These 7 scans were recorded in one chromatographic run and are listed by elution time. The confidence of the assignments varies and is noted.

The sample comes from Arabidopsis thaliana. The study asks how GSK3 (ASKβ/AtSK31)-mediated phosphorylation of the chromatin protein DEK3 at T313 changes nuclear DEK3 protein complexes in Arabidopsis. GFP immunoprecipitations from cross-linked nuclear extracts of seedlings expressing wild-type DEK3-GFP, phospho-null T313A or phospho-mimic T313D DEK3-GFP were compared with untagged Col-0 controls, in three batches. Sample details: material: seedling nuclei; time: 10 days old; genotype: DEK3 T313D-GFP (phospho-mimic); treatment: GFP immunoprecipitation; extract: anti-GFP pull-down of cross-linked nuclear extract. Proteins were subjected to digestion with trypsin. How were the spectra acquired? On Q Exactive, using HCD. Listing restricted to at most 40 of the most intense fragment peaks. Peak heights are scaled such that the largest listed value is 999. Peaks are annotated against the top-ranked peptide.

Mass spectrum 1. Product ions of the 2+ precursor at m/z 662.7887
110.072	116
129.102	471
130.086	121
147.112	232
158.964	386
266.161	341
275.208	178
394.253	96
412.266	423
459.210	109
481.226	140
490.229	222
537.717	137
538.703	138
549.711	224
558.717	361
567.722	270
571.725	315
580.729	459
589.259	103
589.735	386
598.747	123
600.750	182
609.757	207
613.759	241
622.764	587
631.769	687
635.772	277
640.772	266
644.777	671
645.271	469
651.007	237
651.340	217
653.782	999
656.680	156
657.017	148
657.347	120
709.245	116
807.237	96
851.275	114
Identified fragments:
| m/z | ion |
|---|---|
| 147.112 | y1 |
| 275.208 | y2 |
| 412.266 | y3 |
| 490.229 | y8²⁺ |
| 459.210 | b4 |
| 589.735 | b10²⁺ |
| 129.102 | y1-H2O |
| 130.086 | y1-NH3 |
| 394.253 | y3-H2O |
| 481.226 | y8-H2O²⁺ |
| 589.259 | y10-H2O²⁺ |
| 580.729 | b10-H2O²⁺ |
| 653.782 | p-H2O²⁺ |
| 110.072 | immonium H |
Candidate: ETDITEADHKK + a calcium ion in place of two protons (+37.947 Da) (site open) (90%)

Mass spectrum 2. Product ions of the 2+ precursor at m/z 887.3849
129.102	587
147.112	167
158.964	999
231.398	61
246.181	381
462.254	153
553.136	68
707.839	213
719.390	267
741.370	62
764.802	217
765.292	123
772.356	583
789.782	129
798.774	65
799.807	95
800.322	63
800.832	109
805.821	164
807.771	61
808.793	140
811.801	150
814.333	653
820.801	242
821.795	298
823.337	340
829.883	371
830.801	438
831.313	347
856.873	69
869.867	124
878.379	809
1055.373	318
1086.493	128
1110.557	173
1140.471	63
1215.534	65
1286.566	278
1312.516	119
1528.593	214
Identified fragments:
| m/z | ion |
|---|---|
| 147.112 | y1 |
| 246.181 | y2 |
| 462.254 | y4 |
| 719.390 | y6 |
| 1086.493 | y9 |
| 1215.534 | y10 |
| 1286.566 | y11 |
| 707.839 | y12²⁺ |
| 772.356 | y13²⁺ |
| 829.883 | y14²⁺ |
| 1055.373 | b9 |
| 1312.516 | b11 |
| 1528.593 | b13 |
| 764.802 | b13²⁺ |
| 814.333 | b14²⁺ |
| 129.102 | y1-H2O |
| 805.821 | b14-NH3²⁺ |
| 878.379 | p-H2O²⁺ |
Candidate: DDEKAETEDKESEVK, carrying a sodium ion in place of a proton (+21.982 Da) at an undetermined site (90%)

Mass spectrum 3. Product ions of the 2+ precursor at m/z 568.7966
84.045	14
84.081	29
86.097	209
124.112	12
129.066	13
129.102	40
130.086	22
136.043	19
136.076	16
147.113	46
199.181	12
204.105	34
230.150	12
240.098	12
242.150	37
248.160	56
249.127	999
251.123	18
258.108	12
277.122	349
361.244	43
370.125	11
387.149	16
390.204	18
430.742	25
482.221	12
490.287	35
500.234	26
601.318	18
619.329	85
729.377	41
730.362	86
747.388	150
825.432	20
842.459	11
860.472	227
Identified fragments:
| m/z | ion |
|---|---|
| 147.113 | y1 |
| 248.160 | y2 |
| 361.244 | y3 |
| 490.287 | y4 |
| 619.329 | y5 |
| 747.388 | y6 |
| 860.472 | y7 |
| 430.742 | y7²⁺ |
| 277.122 | b2 |
| 390.204 | b3 |
| 129.102 | y1-H2O |
| 130.086 | y1-NH3 |
| 230.150 | y2-H2O |
| 601.318 | y5-H2O |
| 729.377 | y6-H2O |
| 730.362 | y6-NH3 |
| 842.459 | y7-H2O |
| 136.043 | a1 |
| 249.127 | a2 |
| 240.098 | internal-QE-H2O |
| 242.150 | internal-IQ |
| 258.108 | internal-QE |
| 387.149 | internal-QEE |
| 500.234 | internal-IQEE |
| 84.045 | immonium E-H2O |
| 84.081 | immonium K-NH3 |
| 86.097 | immonium L/I |
Candidate: M(diox)IIQEELTK (85%); another sequence or form (15%)
Precursor mass error: -0.7 ppm
Backbone bonds with an ion: 7 of 8
Stretches of unproven order: M1-I2

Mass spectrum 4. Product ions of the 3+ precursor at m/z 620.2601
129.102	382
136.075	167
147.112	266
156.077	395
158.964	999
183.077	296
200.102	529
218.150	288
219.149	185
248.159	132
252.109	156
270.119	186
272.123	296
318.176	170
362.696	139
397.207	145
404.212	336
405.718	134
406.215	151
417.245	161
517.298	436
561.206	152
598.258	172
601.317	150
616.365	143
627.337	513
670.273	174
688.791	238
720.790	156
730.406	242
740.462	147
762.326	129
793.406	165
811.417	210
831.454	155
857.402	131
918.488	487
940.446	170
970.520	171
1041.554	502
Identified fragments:
| m/z | ion |
|---|---|
| 156.077 | y1 |
| 270.119 | y2 |
| 857.402 | y7 |
| 670.273 | y11²⁺ |
| 720.790 | y12²⁺ |
| 272.123 | b3 |
| 252.109 | y2-H2O |
| 688.791 | y12-CH4SO²⁺ |
| 561.206 | b10-H2O²⁺ |
Candidate: GDVFTC[+45.9877]SVM[+15.9949]HEALHNH (80%); another sequence or form (20%)

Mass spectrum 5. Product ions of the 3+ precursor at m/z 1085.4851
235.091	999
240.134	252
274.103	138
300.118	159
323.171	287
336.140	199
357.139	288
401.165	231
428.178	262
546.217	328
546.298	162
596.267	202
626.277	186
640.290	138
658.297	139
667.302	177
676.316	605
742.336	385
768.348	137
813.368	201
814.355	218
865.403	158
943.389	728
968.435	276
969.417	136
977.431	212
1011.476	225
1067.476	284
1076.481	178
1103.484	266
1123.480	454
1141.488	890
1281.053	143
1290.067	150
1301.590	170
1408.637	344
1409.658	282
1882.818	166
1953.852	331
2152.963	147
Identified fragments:
| m/z | ion |
|---|---|
| 235.091 | y2 |
| 336.140 | y3 |
| 676.316 | y7 |
| 1103.484 | y12 |
| 1301.590 | y14 |
| 814.355 | b8 |
| 943.389 | b9 |
| 1141.488 | b11 |
| 1408.637 | b14 |
| 1882.818 | b20 |
| 1953.852 | b21 |
| 977.431 | b21²⁺ |
| 1076.481 | b23²⁺ |
| 1290.067 | b28²⁺ |
| 658.297 | y7-H2O |
| 1123.480 | b11-H2O |
| 968.435 | b21-H2O²⁺ |
| 1067.476 | b23-H2O²⁺ |
| 1281.053 | b28-H2O²⁺ |
| 240.134 | internal-APA |
| 357.139 | internal-PSGD |
| 428.178 | internal-PSGDA |
Candidate: AYGAEGHQEPTPGLGGGSTDAPTPSGDAPAATTTD (90%)
Precursor mass error: +1.6 ppm
Backbone bonds with an ion: 10 of 34
Stretches of unproven order: A1-Q8, P10-T11, P12-L14, G15-D20, P22-T23, P24-A28, P29-T32, T34-D35

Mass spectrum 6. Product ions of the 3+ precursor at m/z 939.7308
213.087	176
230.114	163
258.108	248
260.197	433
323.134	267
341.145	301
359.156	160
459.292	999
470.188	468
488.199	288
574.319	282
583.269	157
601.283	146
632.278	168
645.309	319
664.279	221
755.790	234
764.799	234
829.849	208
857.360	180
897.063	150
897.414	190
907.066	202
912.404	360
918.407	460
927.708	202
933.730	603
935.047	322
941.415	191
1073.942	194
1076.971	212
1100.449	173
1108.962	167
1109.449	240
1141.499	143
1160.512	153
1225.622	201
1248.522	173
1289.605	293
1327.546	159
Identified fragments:
| m/z | ion |
|---|---|
| 260.197 | y2 |
| 459.292 | y4 |
| 574.319 | y5 |
| 1289.605 | y11 |
| 645.309 | y11²⁺ |
| 829.849 | y14²⁺ |
| 1108.962 | y19²⁺ |
| 359.156 | b3 |
| 488.199 | b4 |
| 601.283 | b5 |
| 764.799 | b13²⁺ |
| 1100.449 | y19-NH3²⁺ |
| 213.087 | b2-H2O |
| 341.145 | b3-H2O |
| 470.188 | b4-H2O |
| 583.269 | b5-H2O |
| 1141.499 | b10-H2O |
| 755.790 | b13-H2O²⁺ |
| 933.730 | p-H2O³⁺ |
| 230.114 | internal-TQ |
| 258.108 | internal-QE |
Candidate: ETQELAKDEDMAEPDNM(ox)EIDAQIK and a calcium ion in place of two protons (+37.947 Da), position not fixed by the fragments (40%); another sequence or form (60%)

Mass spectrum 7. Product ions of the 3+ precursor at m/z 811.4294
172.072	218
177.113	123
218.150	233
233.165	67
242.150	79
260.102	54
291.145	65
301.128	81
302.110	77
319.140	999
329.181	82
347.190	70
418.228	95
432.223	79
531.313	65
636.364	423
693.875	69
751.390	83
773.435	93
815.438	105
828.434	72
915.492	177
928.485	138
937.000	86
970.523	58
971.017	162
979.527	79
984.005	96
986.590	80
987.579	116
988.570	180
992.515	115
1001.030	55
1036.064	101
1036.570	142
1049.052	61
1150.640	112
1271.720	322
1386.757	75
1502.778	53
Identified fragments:
| m/z | ion |
|---|---|
| 218.150 | y2 |
| 347.190 | y3 |
| 418.228 | y4 |
| 531.313 | y5 |
| 773.435 | y7 |
| 988.570 | y9 |
| 1271.720 | y12 |
| 636.364 | y12²⁺ |
| 1386.757 | y13 |
| 693.875 | y13²⁺ |
| 751.390 | y14²⁺ |
| 937.000 | y17²⁺ |
| 1001.030 | y18²⁺ |
| 172.072 | b2 |
| 319.140 | b3 |
| 432.223 | b4 |
| 329.181 | y3-H2O |
| 828.434 | y15-NH3²⁺ |
| 928.485 | y17-NH3²⁺ |
| 992.515 | y18-NH3²⁺ |
| 1049.052 | y19-NH3²⁺ |
| 301.128 | b3-H2O |
| 302.110 | b3-NH3 |
| 291.145 | a3 |
| 242.150 | internal-IQ |
Candidate: NGFIQSLK(carb)DDPSVSKEILAEAK (75%); another sequence or form (25%)